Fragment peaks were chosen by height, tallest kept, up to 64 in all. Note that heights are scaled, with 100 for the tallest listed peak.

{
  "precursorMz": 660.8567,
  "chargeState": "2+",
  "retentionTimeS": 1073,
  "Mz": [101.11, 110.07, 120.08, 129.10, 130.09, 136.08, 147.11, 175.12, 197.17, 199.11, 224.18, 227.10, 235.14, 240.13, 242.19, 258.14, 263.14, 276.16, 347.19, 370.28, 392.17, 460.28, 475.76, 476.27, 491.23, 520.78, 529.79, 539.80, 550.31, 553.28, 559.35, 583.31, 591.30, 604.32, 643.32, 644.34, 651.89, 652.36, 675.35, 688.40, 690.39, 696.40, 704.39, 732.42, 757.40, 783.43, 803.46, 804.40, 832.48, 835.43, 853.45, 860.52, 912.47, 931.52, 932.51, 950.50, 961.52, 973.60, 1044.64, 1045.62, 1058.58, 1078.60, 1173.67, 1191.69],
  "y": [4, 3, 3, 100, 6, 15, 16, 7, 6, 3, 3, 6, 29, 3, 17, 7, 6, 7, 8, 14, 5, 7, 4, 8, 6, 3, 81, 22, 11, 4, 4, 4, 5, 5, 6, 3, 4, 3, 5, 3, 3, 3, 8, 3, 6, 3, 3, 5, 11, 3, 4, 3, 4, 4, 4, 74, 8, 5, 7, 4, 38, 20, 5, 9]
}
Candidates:
1. YVPEKIDISEK 99%
PTMs: none
Formula: C60H97N13O20
Precursor error: +1.2 ppm
Bond coverage: 8 of 10
Source protein: Radical SAM core domain-containing protein (MMP0017, Q6M1A0)
Protein positions: 311-321
Taxon: Methanococcus maripaludis
Measured neutral mass: 1319.699 Da
Assignments:
  129.10 y1-H2O
  529.79 y9++
  1058.58 y9
  235.14 a2
  147.11 y1
  136.08 immonium Y
  832.48 y7
  704.39 y6
  961.52 y8
  476.27 y4
  258.14 y2-H2O
  276.16 y2
  130.09 y1-NH3
  263.14 b2
  591.30 y5
  101.11 immonium K
  583.31 PEKID internal
  696.40 PEKIDI internal
  520.78 y9-H2O++
Probably mixed in: KLKPYMVLAEK, charge 2, m/z 660.39; its peaks: b2 242.19, y3 347.19, b3 370.28, y4 460.28, y5 559.35, y6 690.39, y7 853.45, y8 950.50, b8 973.60, b9 1044.64, y9 1078.60, b10 1173.67, y10 1191.69

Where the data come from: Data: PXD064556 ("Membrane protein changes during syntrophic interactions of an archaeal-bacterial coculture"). Species in the dataset: Nitratidesulfovibrio vulgaris str. Hildenborough and Methanococcus maripaludis S2. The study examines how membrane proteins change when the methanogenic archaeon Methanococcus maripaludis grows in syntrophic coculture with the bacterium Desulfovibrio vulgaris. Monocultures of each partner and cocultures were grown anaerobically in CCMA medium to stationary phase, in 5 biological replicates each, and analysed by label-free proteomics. Experimental condition: treatment: monoculture; material: whole cells; medium: CCMA medium, anaerobic, 37 °C; time: stationary phase. The enzyme used for digestion was trypsin. The measurements used Orbitrap Exploris 480 as the mass spectrometer and HCD for fragmentation.